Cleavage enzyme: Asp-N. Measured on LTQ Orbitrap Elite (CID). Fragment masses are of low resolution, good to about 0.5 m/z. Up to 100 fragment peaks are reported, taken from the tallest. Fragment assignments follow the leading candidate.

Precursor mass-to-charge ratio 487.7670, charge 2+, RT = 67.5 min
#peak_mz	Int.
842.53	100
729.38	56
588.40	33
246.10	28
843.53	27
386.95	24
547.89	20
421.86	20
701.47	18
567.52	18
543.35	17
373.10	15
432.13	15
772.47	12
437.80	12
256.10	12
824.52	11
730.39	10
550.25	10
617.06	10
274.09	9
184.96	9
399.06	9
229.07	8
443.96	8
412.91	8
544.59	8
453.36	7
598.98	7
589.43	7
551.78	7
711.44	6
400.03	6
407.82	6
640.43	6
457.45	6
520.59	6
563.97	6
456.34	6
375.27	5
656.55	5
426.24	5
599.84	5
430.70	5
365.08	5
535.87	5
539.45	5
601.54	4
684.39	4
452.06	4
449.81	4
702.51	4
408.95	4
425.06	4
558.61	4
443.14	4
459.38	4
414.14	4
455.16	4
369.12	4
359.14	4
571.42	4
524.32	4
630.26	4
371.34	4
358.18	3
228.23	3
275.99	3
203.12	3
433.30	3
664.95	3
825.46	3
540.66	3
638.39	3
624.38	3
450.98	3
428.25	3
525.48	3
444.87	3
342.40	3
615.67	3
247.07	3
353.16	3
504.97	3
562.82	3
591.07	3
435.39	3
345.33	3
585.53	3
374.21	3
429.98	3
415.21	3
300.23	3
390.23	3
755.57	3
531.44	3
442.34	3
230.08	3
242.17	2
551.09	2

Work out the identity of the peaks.
345.33 y3+ +VLN
432.13 y4+ +S
588.40 y5+ +R
701.47 y6+ +L
772.47 y7+ +A
203.12 b2+ +DS
274.09 b3+ +A
543.35 b5+ +LR
630.26 b6+ +S
729.38 b7+ +V
842.53 b8+ +L
229.07 y2-NH3+
184.96 b2-H2O+
256.10 b3-H2O+
369.12 b4-H2O+
711.44 b7-H2O+
824.52 b8-H2O+
246.10 y2+ or a3+
386.95 y7++ or b4+
433.30 y4+ isotope
589.43 y5+ isotope
702.51 y6+ isotope
730.39 b7+ isotope
843.53 b8+ isotope

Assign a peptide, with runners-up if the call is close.
DSALRSVLN - 99%

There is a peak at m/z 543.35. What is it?
The peak at m/z 543.35 is the ion b5+, which here means the first 5 residues (DSALR), charge 1+.